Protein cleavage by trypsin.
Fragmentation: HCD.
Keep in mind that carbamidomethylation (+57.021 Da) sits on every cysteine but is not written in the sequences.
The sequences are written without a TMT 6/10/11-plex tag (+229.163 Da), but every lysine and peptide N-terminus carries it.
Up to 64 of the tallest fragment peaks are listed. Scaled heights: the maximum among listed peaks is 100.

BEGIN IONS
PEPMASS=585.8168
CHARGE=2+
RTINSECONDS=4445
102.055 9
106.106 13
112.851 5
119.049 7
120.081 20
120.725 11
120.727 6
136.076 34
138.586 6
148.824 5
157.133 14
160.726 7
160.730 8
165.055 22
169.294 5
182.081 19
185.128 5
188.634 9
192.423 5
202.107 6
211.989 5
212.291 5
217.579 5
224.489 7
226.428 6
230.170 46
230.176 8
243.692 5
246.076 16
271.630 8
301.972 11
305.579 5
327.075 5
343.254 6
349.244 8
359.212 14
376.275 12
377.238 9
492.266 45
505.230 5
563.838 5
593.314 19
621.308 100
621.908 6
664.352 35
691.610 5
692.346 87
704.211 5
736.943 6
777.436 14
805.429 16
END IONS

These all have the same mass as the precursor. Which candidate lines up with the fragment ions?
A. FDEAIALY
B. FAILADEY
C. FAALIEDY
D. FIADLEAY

FDEAIALY (A). Counting the matched b and y ions gives 6 for A, 2 for B, 2 for C and 2 for D.

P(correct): 0.98
Peak identities: 102.055 (immonium E) | 120.081 (immonium F) | 136.076 (immonium Y) | 157.133 (internal AI-28) | 182.081 (y1) | 185.128 (internal AI) | 230.170 (cleaved tag) | 349.244 (a1) | 377.238 (b1) | 492.266 (b2) | 593.314 (a3) | 621.308 (b3) | 664.352 (a4) | 692.346 (b4) | 777.436 (a5) | 805.429 (b5)